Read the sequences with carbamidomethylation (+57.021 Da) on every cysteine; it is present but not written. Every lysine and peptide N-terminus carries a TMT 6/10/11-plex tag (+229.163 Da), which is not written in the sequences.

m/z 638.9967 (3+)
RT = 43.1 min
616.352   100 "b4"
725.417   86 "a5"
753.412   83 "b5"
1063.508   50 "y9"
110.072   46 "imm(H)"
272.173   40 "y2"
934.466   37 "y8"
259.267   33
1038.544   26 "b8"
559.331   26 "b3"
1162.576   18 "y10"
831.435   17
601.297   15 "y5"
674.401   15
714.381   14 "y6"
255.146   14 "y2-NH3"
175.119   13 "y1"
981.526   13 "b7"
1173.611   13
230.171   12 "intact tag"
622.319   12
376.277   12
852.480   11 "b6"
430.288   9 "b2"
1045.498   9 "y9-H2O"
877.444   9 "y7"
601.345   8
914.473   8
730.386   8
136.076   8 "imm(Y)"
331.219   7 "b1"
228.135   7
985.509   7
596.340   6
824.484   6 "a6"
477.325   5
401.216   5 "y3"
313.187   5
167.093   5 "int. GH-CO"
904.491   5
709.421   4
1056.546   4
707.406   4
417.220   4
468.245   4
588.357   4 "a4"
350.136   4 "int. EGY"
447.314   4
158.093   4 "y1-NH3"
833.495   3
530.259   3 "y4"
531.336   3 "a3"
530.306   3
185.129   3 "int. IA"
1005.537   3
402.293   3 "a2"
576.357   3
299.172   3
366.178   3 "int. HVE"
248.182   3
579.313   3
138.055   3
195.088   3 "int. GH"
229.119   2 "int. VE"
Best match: TVEGHVEGYIAEEPR
Posterior probability: 0.99
Theoretical neutral mass: 1913.9686 Da | Explained intensity: 77% | From protein: dITP/XTP pyrophosphatase (ysnA, P94558) | Protein's organism: Bacillus subtilis | Residues whose order the peaks leave open: none

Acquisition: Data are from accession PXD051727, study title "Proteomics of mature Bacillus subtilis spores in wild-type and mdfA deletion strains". Origin (species): Bacillus subtilis PY79. Sample conditions: strain: PY79; material: mature spores; extract: high pH reversed-phase peptide fraction; fraction: 1. Protease: trypsin. Measurements were performed with Orbitrap Fusion as the instrument.